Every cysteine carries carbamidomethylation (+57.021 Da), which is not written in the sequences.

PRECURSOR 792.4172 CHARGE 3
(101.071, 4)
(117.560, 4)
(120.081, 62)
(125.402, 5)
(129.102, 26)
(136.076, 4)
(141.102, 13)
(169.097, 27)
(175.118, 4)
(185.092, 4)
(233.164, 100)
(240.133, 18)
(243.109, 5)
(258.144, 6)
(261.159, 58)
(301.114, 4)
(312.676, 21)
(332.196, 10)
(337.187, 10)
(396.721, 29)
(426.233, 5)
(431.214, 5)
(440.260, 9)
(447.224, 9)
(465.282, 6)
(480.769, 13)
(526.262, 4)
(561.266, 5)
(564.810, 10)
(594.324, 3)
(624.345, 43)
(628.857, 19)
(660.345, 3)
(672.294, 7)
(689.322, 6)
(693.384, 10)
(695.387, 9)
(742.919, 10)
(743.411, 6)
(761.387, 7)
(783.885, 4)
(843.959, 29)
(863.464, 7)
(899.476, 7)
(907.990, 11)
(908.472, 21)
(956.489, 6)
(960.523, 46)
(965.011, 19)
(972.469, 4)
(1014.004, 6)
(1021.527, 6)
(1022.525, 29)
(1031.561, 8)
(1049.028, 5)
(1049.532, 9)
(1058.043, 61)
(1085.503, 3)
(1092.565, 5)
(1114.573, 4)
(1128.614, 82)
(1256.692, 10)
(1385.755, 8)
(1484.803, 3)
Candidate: FLADNQTTVEKPAPAPAPSPAPR, 0.99
PTMs: none; Theoretical neutral mass: 2374.2281 Da; Precursor error: +0.7 ppm; Matched intensity: 88%; Source protein: Uridine 5'-monophosphate synthase (AXG93_977s1020, A0A176WBH2); Protein positions: 195-217; Order not fixed by the main ion series: F1-L2, P18-S19, P20-P22
Peak assignments: {"175.12": "y1", "440.26": "y4", "624.35": "y6", "312.68": "y6++", "695.39": "y7", "396.72": "y8++", "863.46": "y9", "960.52": "y10", "480.77": "y10++", "1031.56": "y11", "1128.61": "y12", "564.81": "y12++", "628.86": "y13++", "1385.76": "y14", "693.38": "y14++", "742.92": "y15++", "843.96": "y17++", "907.99": "y18++", "965.01": "y19++", "1022.53": "y20++", "1058.04": "y21++", "261.16": "b2", "332.20": "b3", "447.22": "b4", "561.27": "b5", "689.32": "b6", "899.48": "y18-NH3++", "956.49": "y19-NH3++", "1014.00": "y20-NH3++", "1049.03": "y21-H2O++", "1049.53": "y21-NH3++", "672.29": "b6-NH3", "972.47": "b9-H2O", "783.89": "b15-NH3++", "233.16": "a2", "141.10": "internal-PA-CO", "169.10": "internal-PA", "185.09": "internal-PS", "240.13": "internal-APA", "243.11": "internal-NQ", "258.14": "internal-EK", "301.11": "internal-ADN", "337.19": "internal-PAPA", "426.23": "internal-EKPA", "431.21": "internal-TTVE", "101.07": "imm(Q)", "120.08": "imm(F)"}

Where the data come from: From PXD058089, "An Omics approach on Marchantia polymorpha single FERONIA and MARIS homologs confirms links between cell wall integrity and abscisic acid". Origin (species): Marchantia polymorpha. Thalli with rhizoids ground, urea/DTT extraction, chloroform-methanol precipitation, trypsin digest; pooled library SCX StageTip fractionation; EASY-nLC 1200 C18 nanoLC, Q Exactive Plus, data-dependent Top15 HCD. The protein sample was treated with trypsin for digestion. Acquisition details: instrument Q Exactive Plus, fragmentation HCD.